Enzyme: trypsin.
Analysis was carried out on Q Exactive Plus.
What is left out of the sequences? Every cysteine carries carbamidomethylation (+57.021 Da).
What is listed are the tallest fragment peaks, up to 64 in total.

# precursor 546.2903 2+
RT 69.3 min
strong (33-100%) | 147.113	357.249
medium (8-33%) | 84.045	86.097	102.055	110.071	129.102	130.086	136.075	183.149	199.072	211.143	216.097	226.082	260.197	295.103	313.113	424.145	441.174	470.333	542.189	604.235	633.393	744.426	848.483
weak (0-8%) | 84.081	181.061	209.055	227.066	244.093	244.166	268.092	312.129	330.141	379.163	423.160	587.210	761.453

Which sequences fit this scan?
ENSQYLPIK (0.99)

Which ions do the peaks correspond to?
357.249: y3, 147.113: y1, 84.045: imm(E-H2O), 633.393: y5, 183.149: internal LP-CO, 470.333: y4, 313.113: b3-H2O, 226.082: b2-H2O, 130.086: y1-NH3, 848.483: y7, 86.097: imm(L/I), 136.075: imm(Y), 216.097: a2, 744.426: y6-NH3, 129.102: y1-H2O, 211.143: internal LP, 102.055: a1, 441.174: b4-H2O, 604.235: b5-H2O, 260.197: y2, 244.093: b2, 312.129: internal NSQ-H2O, 84.081: imm(K-NH3), 379.163: internal SQY, 761.453: y6, 330.141: internal NSQ, 227.066: b2-NH3

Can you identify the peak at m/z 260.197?
That's y2 at m/z 260.197, in other words the last 2 residues (IK), charge 1+.

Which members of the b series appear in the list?
b2.